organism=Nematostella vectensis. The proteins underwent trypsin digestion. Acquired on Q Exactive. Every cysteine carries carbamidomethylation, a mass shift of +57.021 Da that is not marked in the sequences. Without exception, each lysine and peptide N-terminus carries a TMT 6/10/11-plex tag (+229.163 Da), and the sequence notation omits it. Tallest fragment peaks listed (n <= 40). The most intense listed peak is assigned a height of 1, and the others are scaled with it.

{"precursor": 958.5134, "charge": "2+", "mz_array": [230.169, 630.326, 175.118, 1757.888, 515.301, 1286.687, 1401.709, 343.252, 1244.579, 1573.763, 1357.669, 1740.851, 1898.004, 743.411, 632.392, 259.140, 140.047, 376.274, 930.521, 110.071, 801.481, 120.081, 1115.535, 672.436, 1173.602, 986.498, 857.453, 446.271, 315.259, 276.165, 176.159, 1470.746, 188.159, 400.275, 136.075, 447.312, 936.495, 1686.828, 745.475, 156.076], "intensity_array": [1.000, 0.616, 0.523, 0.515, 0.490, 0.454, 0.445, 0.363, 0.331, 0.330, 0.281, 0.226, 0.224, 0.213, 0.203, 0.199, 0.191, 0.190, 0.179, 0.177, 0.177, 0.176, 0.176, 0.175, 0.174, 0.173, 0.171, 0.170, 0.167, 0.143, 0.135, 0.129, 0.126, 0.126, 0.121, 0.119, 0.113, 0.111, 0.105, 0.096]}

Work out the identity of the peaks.
tag ion 230.169
b4 630.326
y1 175.118
b3 515.301
y11 1286.687
y12 1401.709
b1 343.252
b9 1244.579
y14 1573.763
b10 1357.669
b5 743.411
y2-NH3 259.140
y8 930.521
y7 801.481
b8 1115.535
y6 672.436
y10 1173.602
b7 986.498
b6 857.453
y4 446.271
a1 315.259
y2 276.165
b11 1470.746
b2 400.275

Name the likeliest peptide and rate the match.
LGDDINEEELLGITR (prob. 0.99)

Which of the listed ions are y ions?
y1, y2, y4, y6, y7, y8, y10, y11, y12 and y14.

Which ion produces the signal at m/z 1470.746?
m/z 1470.746 represents b11, namely the first 11 residues (LGDDINEEELL), charge 1+.

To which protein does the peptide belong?
Uncharacterized protein (NEMVEDRAFT_v1g238912, A7RKC9), residues 2711 to 2725.

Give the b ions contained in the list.
b1, b2, b3, b4, b5, b6, b7, b8, b9, b10 and b11.